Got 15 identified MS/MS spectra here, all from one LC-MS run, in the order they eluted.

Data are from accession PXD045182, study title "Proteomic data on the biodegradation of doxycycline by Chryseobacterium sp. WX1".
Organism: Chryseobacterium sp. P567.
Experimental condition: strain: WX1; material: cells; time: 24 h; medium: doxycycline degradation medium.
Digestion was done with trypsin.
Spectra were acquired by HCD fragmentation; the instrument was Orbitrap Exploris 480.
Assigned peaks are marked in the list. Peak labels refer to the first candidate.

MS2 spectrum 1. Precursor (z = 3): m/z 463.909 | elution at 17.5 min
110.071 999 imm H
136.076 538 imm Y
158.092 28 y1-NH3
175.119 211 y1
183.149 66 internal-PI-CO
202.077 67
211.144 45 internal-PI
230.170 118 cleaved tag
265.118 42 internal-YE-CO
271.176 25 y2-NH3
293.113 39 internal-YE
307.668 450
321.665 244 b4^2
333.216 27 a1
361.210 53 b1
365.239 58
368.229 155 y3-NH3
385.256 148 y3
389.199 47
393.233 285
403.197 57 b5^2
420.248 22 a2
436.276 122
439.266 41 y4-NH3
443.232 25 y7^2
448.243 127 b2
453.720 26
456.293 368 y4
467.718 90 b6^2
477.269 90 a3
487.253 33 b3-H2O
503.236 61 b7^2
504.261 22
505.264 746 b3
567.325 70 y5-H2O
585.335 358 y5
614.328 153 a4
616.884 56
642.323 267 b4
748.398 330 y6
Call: (tmt)-MSGHYEAPIR
How sure: firm
Cleavages seen: 8 of 9 | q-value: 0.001

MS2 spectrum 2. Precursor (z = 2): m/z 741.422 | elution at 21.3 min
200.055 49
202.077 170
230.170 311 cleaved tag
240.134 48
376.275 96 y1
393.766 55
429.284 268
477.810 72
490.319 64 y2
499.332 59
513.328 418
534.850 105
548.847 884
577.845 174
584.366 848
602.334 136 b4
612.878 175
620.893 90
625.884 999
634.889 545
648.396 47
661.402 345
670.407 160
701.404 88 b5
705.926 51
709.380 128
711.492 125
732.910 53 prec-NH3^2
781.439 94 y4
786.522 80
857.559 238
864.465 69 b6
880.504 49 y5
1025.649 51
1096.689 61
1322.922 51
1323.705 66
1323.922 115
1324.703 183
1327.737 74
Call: (tmt)-GSVEVYQNK(tmt)
How sure: good
Cleavages seen: 5 of 8 | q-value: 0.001

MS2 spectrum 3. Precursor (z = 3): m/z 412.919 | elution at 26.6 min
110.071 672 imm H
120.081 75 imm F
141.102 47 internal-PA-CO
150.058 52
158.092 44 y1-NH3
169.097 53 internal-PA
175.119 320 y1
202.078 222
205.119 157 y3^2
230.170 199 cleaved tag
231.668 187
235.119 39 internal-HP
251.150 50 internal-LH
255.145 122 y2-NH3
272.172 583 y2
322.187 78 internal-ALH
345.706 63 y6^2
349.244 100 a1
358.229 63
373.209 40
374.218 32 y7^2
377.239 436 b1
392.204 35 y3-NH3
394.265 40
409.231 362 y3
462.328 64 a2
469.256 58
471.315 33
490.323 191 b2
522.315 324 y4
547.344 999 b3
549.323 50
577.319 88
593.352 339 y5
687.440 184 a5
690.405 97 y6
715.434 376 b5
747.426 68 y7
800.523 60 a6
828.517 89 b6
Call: (tmt)-FIGPALHPR
How sure: firm
Cleavages seen: 8 of 8 | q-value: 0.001 | Source protein: Sec-independent protein translocase protein TatC (tatC, A0AAD0YTL6) | Location: 116-124

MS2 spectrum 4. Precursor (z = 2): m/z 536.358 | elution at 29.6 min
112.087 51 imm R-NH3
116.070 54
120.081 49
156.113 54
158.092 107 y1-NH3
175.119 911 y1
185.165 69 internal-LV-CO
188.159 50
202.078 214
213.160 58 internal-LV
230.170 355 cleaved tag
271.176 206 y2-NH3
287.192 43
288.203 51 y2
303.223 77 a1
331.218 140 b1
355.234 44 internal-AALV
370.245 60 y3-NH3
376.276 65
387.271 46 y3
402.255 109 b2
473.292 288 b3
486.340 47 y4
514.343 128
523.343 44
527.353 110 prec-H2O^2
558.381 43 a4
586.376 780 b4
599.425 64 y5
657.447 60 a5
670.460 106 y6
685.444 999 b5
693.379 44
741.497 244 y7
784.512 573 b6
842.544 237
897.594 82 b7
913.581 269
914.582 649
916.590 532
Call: (tmt)-TAALVVIR
How sure: firm
Cleavages seen: 7 of 7 | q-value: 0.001 | Source protein: Class C beta-lactamase-related serine hydrolase (EU348_17950, A0A411DRH8) | Location: 86-93

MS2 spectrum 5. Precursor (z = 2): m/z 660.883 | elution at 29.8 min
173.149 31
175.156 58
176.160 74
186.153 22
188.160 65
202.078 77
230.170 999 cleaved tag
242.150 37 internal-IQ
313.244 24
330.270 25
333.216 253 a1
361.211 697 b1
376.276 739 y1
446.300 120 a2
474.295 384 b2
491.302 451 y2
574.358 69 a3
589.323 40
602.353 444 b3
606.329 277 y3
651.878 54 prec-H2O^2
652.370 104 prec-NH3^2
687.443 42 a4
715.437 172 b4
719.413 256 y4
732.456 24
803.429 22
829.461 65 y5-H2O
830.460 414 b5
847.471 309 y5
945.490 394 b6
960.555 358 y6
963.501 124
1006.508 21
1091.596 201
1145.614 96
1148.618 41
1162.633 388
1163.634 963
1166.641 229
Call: (tmt)-MIQIDDK(tmt)
How sure: firm
Cleavages seen: 6 of 6 | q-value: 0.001

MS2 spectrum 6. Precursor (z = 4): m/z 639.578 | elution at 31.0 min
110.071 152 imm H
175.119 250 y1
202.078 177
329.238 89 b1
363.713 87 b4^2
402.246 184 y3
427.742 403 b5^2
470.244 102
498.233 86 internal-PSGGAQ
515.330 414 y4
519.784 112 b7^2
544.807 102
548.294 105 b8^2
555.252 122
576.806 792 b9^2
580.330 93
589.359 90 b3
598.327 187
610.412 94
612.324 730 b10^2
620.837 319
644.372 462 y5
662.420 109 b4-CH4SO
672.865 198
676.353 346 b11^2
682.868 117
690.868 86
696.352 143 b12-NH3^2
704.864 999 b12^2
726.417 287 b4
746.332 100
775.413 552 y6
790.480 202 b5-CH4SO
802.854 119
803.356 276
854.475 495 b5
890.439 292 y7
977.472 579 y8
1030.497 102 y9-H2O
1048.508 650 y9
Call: (tmt)-VM(ox)IHQPSGGAQGVASDMEINLR
How sure: firm
Cleavages seen: 18 of 21 | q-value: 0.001

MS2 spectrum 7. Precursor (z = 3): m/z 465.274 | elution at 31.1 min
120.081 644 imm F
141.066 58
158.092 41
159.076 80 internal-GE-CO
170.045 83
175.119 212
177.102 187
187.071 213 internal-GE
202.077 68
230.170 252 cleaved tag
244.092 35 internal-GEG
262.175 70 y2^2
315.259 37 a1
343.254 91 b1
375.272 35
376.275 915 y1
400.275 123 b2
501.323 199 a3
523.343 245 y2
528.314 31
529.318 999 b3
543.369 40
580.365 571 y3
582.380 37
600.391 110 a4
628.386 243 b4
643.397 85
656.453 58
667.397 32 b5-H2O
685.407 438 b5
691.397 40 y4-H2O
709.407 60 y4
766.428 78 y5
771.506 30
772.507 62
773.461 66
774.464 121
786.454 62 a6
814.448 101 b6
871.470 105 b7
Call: (tmt)-LGEVGEGFK(tmt)
How sure: firm
Cleavages seen: 8 of 8 | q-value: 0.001

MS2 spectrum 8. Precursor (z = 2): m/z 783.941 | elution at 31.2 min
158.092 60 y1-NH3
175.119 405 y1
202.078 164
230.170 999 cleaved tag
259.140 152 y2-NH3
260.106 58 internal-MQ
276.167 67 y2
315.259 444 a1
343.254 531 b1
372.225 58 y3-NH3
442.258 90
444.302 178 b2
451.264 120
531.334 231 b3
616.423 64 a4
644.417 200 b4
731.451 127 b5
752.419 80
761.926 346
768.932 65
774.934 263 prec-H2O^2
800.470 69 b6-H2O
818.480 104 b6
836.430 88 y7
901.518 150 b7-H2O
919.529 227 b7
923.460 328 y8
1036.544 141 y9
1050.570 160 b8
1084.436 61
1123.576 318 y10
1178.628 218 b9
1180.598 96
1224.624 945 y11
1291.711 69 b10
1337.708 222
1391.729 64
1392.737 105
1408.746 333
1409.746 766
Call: (tmt)-ITSISSTMQITR
How sure: firm
Cleavages seen: 11 of 11 | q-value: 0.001

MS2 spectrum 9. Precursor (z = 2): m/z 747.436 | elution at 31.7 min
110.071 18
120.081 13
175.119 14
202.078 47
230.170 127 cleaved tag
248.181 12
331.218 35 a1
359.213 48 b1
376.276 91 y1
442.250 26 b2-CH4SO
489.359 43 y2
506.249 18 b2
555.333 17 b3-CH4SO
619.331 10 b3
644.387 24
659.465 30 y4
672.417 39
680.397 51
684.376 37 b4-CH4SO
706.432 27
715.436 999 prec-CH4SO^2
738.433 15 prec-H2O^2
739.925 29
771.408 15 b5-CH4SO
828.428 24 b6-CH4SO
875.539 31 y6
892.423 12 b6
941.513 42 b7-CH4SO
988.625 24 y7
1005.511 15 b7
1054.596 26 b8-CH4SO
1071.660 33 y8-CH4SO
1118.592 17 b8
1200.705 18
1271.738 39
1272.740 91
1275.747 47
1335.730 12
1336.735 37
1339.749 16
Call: (tmt)-EM(ox)LESGIIK(tmt)
How sure: firm
Cleavages seen: 7 of 8 | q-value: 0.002

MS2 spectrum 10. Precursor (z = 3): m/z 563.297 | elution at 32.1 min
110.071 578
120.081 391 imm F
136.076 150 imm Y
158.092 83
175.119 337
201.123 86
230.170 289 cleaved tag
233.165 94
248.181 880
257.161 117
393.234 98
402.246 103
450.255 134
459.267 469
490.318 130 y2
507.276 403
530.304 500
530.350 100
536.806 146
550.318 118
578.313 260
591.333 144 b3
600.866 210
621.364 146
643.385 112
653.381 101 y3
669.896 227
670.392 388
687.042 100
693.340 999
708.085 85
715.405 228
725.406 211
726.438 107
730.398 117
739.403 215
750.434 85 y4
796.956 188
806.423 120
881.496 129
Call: (tmt)-FVDMSEPYNK(tmt)
How sure: good
Cleavages seen: 4 of 9 | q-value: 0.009

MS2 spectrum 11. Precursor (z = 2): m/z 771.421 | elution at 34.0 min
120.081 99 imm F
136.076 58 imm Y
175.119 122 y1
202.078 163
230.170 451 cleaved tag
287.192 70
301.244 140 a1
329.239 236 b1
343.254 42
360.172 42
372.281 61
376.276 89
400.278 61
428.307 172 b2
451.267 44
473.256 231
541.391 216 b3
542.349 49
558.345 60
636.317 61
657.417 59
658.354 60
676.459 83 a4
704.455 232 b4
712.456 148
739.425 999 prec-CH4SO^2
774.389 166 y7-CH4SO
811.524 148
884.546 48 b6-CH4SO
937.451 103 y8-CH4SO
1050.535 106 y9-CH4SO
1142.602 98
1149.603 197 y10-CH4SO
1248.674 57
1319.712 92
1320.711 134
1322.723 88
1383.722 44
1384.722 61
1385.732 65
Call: (tmt)-VVLYPM(ox)FASNR
How sure: firm
Cleavages seen: 5 of 10 | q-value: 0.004

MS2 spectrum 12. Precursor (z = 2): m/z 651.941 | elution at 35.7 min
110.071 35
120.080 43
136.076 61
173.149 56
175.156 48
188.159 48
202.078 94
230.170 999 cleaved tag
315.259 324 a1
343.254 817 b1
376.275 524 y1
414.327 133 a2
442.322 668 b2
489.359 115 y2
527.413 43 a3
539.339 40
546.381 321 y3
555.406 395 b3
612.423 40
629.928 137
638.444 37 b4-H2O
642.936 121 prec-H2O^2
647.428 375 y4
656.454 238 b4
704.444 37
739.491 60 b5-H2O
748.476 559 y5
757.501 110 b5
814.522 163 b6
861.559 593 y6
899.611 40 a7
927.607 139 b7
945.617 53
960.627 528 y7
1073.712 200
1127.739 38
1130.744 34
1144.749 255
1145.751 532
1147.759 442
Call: (tmt)-LVLTTGLK(tmt)
How sure: firm
Cleavages seen: 7 of 7 | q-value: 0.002

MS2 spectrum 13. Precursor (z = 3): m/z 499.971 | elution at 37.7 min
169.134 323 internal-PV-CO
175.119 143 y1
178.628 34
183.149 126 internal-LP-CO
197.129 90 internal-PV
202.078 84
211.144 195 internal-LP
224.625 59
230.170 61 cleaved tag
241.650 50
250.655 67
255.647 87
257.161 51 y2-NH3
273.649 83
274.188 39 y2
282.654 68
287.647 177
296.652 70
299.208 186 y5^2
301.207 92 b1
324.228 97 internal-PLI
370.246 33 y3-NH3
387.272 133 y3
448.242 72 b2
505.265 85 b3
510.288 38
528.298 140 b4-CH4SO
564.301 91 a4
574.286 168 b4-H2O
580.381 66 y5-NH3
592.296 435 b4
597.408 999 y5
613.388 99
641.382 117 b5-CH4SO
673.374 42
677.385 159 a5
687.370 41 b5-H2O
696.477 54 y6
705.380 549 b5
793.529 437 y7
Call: (tmt)-AM(ox)GSLPVPLIVR
How sure: firm
Cleavages seen: 10 of 11 | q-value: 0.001

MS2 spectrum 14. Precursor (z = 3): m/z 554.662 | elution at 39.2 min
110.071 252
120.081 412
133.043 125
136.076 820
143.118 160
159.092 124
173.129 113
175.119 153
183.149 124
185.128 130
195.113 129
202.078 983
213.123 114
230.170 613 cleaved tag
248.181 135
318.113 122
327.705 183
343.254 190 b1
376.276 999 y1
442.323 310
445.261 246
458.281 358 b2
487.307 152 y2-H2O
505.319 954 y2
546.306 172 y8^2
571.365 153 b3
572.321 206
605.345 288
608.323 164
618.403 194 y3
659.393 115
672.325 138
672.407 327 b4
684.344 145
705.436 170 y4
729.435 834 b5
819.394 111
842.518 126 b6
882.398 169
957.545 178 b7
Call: (tmt)-LDLTGIDSLEK(tmt)
How sure: firm
Cleavages seen: 10 of 10 | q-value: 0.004

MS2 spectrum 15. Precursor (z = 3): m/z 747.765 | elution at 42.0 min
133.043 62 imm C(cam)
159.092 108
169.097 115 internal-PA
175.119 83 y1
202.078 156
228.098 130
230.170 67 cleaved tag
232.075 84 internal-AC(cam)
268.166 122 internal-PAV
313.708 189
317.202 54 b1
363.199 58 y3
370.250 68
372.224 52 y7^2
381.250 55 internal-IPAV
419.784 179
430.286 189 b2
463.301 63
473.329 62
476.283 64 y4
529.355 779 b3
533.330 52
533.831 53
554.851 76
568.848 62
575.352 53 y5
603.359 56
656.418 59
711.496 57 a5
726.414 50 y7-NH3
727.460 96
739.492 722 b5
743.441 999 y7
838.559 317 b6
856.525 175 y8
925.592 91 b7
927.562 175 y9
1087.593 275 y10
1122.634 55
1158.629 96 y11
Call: (tmt)-SIVPLVSGTAC(cam)AIPAVISTR
How sure: firm
Cleavages seen: 15 of 19 | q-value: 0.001